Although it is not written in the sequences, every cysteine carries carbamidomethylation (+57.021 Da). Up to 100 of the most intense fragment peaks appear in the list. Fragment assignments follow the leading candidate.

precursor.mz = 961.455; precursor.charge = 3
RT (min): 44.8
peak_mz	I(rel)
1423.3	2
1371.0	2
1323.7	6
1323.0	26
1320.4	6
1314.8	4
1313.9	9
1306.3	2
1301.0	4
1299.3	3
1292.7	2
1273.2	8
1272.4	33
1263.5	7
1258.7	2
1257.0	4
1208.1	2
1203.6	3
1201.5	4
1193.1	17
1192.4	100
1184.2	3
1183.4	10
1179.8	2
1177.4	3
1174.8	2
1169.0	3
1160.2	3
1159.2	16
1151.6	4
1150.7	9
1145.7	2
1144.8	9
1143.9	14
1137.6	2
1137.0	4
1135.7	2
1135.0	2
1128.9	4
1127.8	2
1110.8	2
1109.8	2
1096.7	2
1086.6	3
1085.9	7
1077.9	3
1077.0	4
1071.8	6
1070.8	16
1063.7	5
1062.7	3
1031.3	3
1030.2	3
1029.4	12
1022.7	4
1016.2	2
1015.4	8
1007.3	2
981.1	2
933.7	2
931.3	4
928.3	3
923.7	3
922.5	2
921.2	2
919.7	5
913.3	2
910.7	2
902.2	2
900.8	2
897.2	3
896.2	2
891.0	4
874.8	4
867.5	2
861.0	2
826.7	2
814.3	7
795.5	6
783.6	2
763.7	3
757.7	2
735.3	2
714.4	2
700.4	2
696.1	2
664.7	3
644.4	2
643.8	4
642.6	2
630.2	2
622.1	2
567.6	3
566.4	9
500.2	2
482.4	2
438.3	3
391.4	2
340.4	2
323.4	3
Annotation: b3 (340.4) | y5 (566.4) | y5 M+1 (567.6) | y7 (826.7) | y17^2 (931.3) | y19^2 (1015.4) | b19^2 (1029.4) | y21^2 (1143.9) | b21^2 (1159.2) | y22-18^2 (1183.4) | y22^2 (1192.4) | y23^2 (1272.4) | y12 (1313.9) | y12 M+1 (1314.8) | y24^2 (1323.0) | y13 (1371.0)
Candidate: THTCPPCPAPELLGGPSVFLFPPKPK with a potassium ion in place of a proton (+37.956 Da) (unlocalised)
P(correct): 0.90
Precursor neutral mass: 2881.343 Da

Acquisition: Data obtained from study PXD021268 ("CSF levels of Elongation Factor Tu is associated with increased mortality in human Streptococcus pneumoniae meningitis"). Organism: Homo sapiens. The sample: material: cerebrospinal fluid; clinical group: pneumococcal meningitis; time: hospital admission, before antibiotics. The peptides result from digestion with trypsin. Which instrument and fragmentation? LTQ Orbitrap and CID. Low-resolution MS/MS; allow 0.5 m/z on fragment masses.